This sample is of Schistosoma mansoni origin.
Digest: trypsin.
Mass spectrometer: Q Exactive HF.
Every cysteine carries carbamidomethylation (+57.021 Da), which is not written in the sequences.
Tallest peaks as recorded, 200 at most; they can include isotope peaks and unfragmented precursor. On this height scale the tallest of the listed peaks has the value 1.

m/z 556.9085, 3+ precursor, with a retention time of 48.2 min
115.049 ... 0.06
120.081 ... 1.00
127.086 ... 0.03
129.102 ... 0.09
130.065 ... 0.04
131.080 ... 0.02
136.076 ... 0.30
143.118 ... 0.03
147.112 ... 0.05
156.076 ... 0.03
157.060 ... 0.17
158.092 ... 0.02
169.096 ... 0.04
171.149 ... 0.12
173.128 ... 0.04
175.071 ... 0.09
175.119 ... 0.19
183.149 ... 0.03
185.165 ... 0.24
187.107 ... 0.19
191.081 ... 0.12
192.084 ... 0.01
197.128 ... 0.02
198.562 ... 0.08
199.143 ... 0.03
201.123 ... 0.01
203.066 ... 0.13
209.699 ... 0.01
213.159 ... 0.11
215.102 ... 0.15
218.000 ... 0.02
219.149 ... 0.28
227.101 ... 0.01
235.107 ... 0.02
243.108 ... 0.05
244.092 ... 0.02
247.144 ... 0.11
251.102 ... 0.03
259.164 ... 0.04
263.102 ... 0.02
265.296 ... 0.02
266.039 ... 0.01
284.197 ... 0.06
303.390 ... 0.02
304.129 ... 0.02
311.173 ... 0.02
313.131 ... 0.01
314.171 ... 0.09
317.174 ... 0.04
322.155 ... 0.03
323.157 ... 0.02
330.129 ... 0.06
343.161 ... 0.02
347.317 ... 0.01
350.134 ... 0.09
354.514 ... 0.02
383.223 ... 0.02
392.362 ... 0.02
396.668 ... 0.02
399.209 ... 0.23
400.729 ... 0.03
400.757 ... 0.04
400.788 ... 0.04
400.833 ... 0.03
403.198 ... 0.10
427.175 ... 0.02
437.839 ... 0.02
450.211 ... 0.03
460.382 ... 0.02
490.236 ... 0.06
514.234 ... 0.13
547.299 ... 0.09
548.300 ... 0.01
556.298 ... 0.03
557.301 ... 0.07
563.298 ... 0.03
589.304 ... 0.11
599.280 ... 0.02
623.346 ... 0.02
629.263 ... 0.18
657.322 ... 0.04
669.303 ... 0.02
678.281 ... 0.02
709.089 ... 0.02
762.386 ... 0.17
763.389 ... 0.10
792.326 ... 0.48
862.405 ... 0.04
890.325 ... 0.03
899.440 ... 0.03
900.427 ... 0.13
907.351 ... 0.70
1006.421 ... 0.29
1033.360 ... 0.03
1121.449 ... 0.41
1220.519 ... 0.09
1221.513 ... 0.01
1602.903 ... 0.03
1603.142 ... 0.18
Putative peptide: SDFVVDVDYDDSHR
Probability correct: 99%
Modified residues: none; Error: -1.6 ppm; Matched intensity: 62%; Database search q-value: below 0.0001; Measured neutral mass: 1667.704 Da
Labelled peaks: 120.081 (imm F), 907.351 (y7), 792.326 (y6), 1121.449 (y9), 136.076 (imm Y), 1006.421 (y8), 219.149 (internal-FV-CO), 399.209 (y3), 175.119 (y1), 187.107 (internal-VD-CO), 629.263 (y5), 215.102 (internal-VD), 514.234 (y4), 203.066 (b2), 171.149 (internal-VV-CO), 247.144 (internal-FV), 350.134 (b3), 314.171 (internal-VVD), 1220.519 (y10), 175.071 (a2), 330.129 (internal-DVD), 199.143 (internal-VV), 890.325 (y7-NH3), 235.107 (internal-DF-CO), 263.102 (internal-DF), 158.092 (y1-NH3), 396.668 (y6 2+), 1221.513 (y10 isotope)